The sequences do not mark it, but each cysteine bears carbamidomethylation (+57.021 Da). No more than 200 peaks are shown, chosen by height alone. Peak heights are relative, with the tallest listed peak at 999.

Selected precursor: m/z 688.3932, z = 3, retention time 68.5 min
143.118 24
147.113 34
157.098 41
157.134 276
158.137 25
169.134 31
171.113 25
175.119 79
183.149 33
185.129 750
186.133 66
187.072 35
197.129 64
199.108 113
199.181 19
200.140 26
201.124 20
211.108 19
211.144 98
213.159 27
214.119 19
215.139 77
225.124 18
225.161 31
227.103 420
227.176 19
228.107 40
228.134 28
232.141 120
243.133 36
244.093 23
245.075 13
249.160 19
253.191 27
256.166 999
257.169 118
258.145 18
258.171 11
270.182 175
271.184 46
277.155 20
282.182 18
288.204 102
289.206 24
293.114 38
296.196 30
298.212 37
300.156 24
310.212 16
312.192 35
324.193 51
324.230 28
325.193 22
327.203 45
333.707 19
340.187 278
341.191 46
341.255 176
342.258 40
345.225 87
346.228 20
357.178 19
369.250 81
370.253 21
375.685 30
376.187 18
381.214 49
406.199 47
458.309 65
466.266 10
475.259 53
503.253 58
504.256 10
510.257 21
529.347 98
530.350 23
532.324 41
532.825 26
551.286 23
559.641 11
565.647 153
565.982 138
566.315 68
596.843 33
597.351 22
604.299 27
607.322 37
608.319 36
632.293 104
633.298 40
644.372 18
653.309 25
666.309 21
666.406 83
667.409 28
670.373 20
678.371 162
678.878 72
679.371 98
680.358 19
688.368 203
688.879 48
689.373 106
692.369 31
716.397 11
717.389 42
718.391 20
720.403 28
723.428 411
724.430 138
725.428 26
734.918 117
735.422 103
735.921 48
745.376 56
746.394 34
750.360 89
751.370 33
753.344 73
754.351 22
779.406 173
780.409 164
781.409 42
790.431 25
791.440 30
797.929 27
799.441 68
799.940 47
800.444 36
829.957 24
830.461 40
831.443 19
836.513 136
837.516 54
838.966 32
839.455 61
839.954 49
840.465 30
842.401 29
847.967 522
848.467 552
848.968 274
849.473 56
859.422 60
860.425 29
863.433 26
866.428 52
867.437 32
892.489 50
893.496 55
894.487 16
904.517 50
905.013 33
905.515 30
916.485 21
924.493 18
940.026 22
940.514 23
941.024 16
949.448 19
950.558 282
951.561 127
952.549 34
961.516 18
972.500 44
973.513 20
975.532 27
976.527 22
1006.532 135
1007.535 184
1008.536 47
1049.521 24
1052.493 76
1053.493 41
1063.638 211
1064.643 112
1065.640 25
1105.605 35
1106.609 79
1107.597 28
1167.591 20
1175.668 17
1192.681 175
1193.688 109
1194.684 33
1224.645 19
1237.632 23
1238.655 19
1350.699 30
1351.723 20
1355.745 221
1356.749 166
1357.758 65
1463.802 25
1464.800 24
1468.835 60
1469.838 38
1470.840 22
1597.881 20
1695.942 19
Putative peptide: IAALPEIYELNIGHAIIGR [0.99]
Modifications: none | Molecular formula: C95H155N25O26 | Calculated mass: 2062.1575 Da | Error: +0.1 ppm | Cleavages seen: 17 of 18 | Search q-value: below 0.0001 | Source protein: Pyridoxine 5'-phosphate synthase (pdxJ, Q7N1X8) | Position in protein: 203-221 | Protein's organism: Photorhabdus laumondii | Observed mass: 2062.158 Da | Residues whose order the peaks leave open: I1-A2
Peak identities: IG-CO internal 143.118 | a2 157.134 | a2 isotope 158.137 | IG internal 171.113 | y1 175.119 | LP-CO internal 183.149 | b2 185.129 | b2 isotope 186.133 | PE-CO internal 199.108 | II-CO internal 199.181 | LN-CO internal 200.140 | LP internal 211.144 | EI-CO internal 215.139 | EI-H2O internal 225.124 | PE internal 227.103 | II internal 227.176 | PE internal isotope 228.107 | LN internal 228.134 | y2 232.141 | EI internal 243.133 | IY-CO internal 249.160 | b3 256.166 | b3 isotope 257.169 | b3 2nd isotope 258.171 | IY internal 277.155 | ALP internal 282.182 | YE internal 293.114 | AII internal 298.212 | y6^2 333.707 | LPE internal 340.187 | LPE internal isotope 341.191 | a4 341.255 | a4 isotope 342.258 | y3 345.225 | y3 isotope 346.228 | ELN internal 357.178 | b4 369.250 | b4 isotope 370.253 | EIY internal 406.199 | y4 458.309 | PEIY internal 503.253 | PEIY internal isotope 504.256 | y5 529.347 | y5 isotope 530.350 | y10^2 532.324 | y10^2 isotope 532.825 | y11^2 596.843 | y11^2 isotope 597.351 | PEIYE internal 632.293 | PEIYE internal isotope 633.298 | y6 666.406 | y6 isotope 667.409 | y12^2 678.371 | y12^2 isotope 678.878 | y12^2 2nd isotope 679.371 | y7 723.428 | y7 isotope 724.430 | y7 2nd isotope 725.428 | y13^2 734.918 | y13^2 isotope 735.422 | y13^2 2nd isotope 735.921 | PEIYEL internal 745.376 | y14-H2O^2 790.431 | y14^2 799.441 | y14^2 isotope 799.940 | y14^2 2nd isotope 800.444 | y8 836.513 | y8 isotope 837.516 | y15-H2O^2 838.966 | y15-NH3^2 839.455 | y15-NH3^2 isotope 839.954 | y15-NH3^2 2nd isotope 840.465 | y15^2 847.967 | y15^2 isotope 848.467 | y15^2 2nd isotope 848.968 | y15^2 3rd isotope 849.473 | y17^2 940.026 | y17^2 isotope 940.514 | y17^2 2nd isotope 941.024 | y9 950.558 | y9 isotope 951.561 | y9 2nd isotope 952.549 | y10 1063.638 | y10 isotope 1064.643 | y10 2nd isotope 1065.640 | y11 1192.681 | y11 isotope 1193.688 | y11 2nd isotope 1194.684 | y12 1355.745 | y12 isotope 1356.749 | y12 2nd isotope 1357.758 | y13 1468.835 | y13 isotope 1469.838 | y13 2nd isotope 1470.840 | y14 1597.881

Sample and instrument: The origin of the sample is Photorhabdus laumondii. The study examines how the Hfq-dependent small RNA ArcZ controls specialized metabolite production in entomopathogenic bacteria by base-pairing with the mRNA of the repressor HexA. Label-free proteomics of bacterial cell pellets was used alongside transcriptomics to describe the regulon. The proteins were cleaved with trypsin. Instrument: Q Exactive.